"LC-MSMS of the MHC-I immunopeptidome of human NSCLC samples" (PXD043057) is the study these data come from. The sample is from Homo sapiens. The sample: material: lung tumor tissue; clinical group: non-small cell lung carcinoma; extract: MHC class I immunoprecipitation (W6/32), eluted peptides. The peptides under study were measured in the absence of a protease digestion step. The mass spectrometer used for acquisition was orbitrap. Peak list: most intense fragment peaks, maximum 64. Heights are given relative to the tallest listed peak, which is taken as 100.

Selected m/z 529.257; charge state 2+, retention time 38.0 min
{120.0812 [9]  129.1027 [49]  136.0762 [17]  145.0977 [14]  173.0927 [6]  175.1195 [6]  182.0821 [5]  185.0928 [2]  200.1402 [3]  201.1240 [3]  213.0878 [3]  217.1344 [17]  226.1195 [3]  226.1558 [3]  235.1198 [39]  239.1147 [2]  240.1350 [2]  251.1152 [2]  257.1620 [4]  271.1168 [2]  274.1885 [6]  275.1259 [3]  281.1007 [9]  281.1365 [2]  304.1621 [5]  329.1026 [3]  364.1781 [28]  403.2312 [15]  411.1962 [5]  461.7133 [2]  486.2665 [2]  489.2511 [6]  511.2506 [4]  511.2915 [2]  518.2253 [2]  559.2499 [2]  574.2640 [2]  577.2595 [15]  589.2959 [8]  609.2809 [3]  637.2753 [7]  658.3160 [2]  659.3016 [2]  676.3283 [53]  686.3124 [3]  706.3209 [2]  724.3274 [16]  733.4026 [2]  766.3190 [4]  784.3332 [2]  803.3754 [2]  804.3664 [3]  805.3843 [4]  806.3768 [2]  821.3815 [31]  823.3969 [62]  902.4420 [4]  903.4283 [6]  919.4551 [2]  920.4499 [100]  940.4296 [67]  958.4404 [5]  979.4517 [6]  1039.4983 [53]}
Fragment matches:
274.1885  y2
403.2312  y3
589.2959  y5
676.3283  y6
823.3969  y7
920.4499  y8
235.1198  b2
784.3332  b7
940.4296  b8
257.1620  y2-NH3
658.3160  y6-H2O
659.3016  y6-NH3
805.3843  y7-H2O
806.3768  y7-NH3
902.4420  y8-H2O
903.4283  y8-NH3
364.1781  b3-H2O
637.2753  b6-H2O
766.3190  b7-H2O
461.7133  b8-H2O 2+
518.2253  int. PFSGE
120.0812  immonium F
Proposed peptide: HPFSGEERV, probability 0.99
Elemental formula: C46H68N14O15; Backbone bonds with an ion: 7 of 8; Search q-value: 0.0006; From protein: A-kinase anchor protein 13 (AKAP13, Q12802); Residues: 1632-1640; Protein's organism: Homo sapiens; Neutral mass: 1056.499 Da; Residues whose order the peaks leave open: G5-E6